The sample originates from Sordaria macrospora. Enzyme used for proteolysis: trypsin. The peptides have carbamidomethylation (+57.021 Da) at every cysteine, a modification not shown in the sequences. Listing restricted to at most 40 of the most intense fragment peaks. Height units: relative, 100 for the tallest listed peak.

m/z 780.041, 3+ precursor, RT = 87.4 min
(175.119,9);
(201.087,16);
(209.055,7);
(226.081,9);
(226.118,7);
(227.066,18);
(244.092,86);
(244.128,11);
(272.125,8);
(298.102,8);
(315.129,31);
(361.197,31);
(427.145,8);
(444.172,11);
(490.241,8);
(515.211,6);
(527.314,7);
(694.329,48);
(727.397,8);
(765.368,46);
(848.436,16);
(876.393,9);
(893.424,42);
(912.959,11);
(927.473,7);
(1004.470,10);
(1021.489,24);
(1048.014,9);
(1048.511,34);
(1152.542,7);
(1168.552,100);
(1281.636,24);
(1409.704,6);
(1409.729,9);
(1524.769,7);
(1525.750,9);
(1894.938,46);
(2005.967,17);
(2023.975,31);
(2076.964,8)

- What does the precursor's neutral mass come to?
  First m/z − 1.00728, then × 3: 2337.101 Da.

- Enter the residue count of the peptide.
  It contains 20 residues.

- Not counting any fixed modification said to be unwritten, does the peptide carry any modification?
  The answer is no.

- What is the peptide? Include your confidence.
  DQAEAEGLDKIFQQAGFEWR
Confidence: confident, 99%
Alternatives: none found

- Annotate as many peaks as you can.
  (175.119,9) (y1);
(201.087,16) (internal AE);
(209.055,7) (?);
(226.081,9) (b2-18);
(226.118,7) (?);
(227.066,18) (b2-17);
(244.092,86) (b2);
(244.128,11) (internal DK);
(272.125,8) (internal AEA);
(298.102,8) (b3-17);
(315.129,31) (b3);
(361.197,31) (y2);
(427.145,8) (b4-17);
(444.172,11) (b4);
(490.241,8) (y3);
(515.211,6) (b5);
(527.314,7) (?);
(694.329,48) (y5);
(727.397,8) (?);
(765.368,46) (y6);
(848.436,16) (?);
(876.393,9) (y7-17);
(893.424,42) (y7);
(912.959,11) (?);
(927.473,7) (?);
(1004.470,10) (?);
(1021.489,24) (y8);
(1048.014,9) (y18^2);
(1048.511,34) (?);
(1152.542,7) (b11-18);
(1168.552,100) (y9);
(1281.636,24) (y10);
(1409.704,6) (?);
(1409.729,9) (y11);
(1524.769,7) (y12);
(1525.750,9) (?);
(1894.938,46) (y16);
(2005.967,17) (y17-18);
(2023.975,31) (y17);
(2076.964,8) (?)